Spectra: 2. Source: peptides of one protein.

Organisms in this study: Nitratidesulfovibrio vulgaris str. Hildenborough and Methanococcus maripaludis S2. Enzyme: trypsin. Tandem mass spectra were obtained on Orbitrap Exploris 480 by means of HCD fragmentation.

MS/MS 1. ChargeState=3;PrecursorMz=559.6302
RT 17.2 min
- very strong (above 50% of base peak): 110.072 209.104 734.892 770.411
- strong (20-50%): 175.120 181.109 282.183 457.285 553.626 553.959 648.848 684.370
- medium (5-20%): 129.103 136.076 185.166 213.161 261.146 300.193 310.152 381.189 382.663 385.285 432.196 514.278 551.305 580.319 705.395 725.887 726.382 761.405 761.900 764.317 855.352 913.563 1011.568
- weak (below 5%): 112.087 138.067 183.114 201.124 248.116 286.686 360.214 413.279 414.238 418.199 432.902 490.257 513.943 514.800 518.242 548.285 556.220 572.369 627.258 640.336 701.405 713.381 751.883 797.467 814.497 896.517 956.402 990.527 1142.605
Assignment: HATAHMDVIEQLRR, probability 99%
Peak assignments: 110.072 is immonium H | 112.087 is immonium R-17 | 175.120 is y1 | 181.109 is a2 | 185.166 is int(VI-28) | 209.104 is b2 | 213.161 is int(VI) | 286.686 is y4^2 | 310.152 is b3 | 381.189 is b4 | 382.663 is b7^2 | 432.196 is b8^2 | 457.285 is y7^2 | 513.943 is y13^3 | 514.278 is y13^3 M+1 | 514.800 is y8^2 | 553.626 is parent-18^3 | 553.959 is parent-17^3 | 572.369 is y4 | 580.319 is y9^2 | 640.336 is y10-17^2 | 648.848 is y10^2 | 684.370 is y11^2 | 701.405 is y5 | 725.887 is y12-18^2 | 726.382 is y12-17^2 | 734.892 is y12^2 | 751.883 is b13^2 | 761.405 is y13-18^2 | 761.900 is y13-17^2 | 764.317 is b7 | 770.411 is y13^2 | 797.467 is y6-17 | 814.497 is y6 | 913.563 is y7 | 1011.568 is y8-17 | 1142.605 is y9-17

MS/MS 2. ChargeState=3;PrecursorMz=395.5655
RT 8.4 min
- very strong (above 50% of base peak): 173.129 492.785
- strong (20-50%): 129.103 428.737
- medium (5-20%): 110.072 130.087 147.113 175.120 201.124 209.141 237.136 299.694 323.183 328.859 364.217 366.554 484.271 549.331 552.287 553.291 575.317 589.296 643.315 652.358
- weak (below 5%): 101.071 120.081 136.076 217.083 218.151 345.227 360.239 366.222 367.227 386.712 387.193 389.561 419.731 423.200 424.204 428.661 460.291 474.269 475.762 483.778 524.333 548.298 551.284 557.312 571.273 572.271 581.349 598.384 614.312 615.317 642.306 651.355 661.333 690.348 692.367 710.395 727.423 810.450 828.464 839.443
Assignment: SLKEEGPIRR, probability 99%
Peak assignments: 173.129 is a2 | 175.120 is y1 | 201.124 is b2 | 299.694 is y5^2 | 328.859 is y8^3 | 364.217 is y6^2 | 366.554 is y9^3 | 389.561 is parent-18^3 | 419.731 is y7-18^2 | 428.737 is y7^2 | 483.778 is y8-18^2 | 484.271 is y8-17^2 | 492.785 is y8^2 | 524.333 is y4-17 | 549.331 is y9^2 | 581.349 is y5-17 | 598.384 is y5 | 710.395 is y6-17 | 727.423 is y6 | 839.443 is y7-17

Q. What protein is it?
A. Siroheme decarboxylase beta subunit (ahbB, Q725I2, Nitratidesulfovibrio vulgaris).

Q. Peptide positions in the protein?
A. SLKEEGPIRR (49-58), HATAHMDVIEQLRR (123-136).

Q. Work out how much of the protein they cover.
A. covered=24; length=160 residues; coverage=15%